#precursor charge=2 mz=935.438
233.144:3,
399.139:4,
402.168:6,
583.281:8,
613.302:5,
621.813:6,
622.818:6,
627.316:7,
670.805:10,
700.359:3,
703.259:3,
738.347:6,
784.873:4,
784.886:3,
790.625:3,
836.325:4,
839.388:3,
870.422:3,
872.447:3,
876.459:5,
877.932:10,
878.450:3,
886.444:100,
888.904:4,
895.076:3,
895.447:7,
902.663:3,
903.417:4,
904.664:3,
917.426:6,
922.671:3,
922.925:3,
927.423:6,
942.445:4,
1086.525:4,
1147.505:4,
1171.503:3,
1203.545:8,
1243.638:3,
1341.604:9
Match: (ac)-MEVKPPPGRPQPDS(ph)GR, high, 90%
Mods: acetylation on the N-terminus and phosphorylation on S14
Elemental formula: C76H125N24O27PS
Calculated monoisotopic mass: 1868.8604 Da
Matched intensity: 52%
Cleavages seen: 6 of 15
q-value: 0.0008
Species: Homo sapiens
Neutral mass: 1868.861 Da
Peak assignments:
399.139	y3
402.168	b3
621.813	b11-NH3^2
627.316	b5
670.805	y12^2
738.347	y7-H3PO4
836.325	y7
839.388	b15-H2O^2
878.450	b8
886.444	parent-H3PO4^2

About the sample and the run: Species: Homo sapiens. enzyme=trypsin. Instrument = autoflex.